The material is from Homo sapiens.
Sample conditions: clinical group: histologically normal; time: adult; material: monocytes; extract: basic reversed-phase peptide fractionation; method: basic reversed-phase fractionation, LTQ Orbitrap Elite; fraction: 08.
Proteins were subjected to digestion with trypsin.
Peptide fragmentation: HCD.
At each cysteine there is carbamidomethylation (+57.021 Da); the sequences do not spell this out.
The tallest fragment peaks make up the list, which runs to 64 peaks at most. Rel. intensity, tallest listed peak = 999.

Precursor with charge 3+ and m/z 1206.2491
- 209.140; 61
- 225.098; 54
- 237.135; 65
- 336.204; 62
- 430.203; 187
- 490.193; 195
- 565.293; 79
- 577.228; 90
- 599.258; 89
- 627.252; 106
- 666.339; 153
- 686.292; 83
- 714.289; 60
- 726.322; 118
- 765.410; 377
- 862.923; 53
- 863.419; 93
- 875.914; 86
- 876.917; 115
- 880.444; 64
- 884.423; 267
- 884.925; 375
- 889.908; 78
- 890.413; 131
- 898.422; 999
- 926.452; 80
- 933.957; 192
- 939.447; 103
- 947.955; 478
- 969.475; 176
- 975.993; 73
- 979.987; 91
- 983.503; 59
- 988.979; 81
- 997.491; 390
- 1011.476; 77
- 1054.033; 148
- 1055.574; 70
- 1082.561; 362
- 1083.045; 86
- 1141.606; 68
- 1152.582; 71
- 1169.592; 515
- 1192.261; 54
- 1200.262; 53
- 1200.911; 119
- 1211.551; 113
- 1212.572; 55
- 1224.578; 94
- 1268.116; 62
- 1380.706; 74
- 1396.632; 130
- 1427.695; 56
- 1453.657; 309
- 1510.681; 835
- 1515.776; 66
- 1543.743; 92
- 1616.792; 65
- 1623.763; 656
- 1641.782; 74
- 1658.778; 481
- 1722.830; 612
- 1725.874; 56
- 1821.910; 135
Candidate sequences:
  [Carbamyl]-TERPVNSAALSPNYDHVVLGGGQEAMDVTTTSTR (0.99)
Modifications: carbamylation on the N-terminus
Calculated mass: 3615.7224 Da
Error: +0.9 ppm
Intensity explained: 68%
Protein: Eukaryotic translation initiation factor 3 subunit I (EIF3I, Q13347)
Position in protein: 228-261
Organism: Homo sapiens
Peak identities:
* 209.140 = int HV-CO
* 237.135 = int HV
* 336.204 = int HVV
* 430.203 = b3
* 490.193 = int PNYD
* 565.293 = y5
* 627.252 = int PNYDH
* 666.339 = y6
* 726.322 = int PNYDHV
* 765.410 = y7
* 863.419 = y8-NH3
* 880.444 = y8
* 889.908 = b16-NH3++
* 890.413 = b16-NH3++ isotope
* 939.447 = b17-NH3++
* 947.955 = b17++
* 969.475 = b9
* 979.987 = y19++
* 988.979 = b18-NH3++
* 997.491 = b18++
* 1011.476 = y9
* 1054.033 = b19++
* 1082.561 = b10
* 1169.592 = b11
* 1211.551 = y11
* 1224.578 = y23++
* 1268.116 = b24++
* 1396.632 = y13
* 1453.657 = y14
* 1510.681 = y15
* 1543.743 = b14
* 1623.763 = y16
* 1658.778 = b15
* 1722.830 = y17
* 1821.910 = y18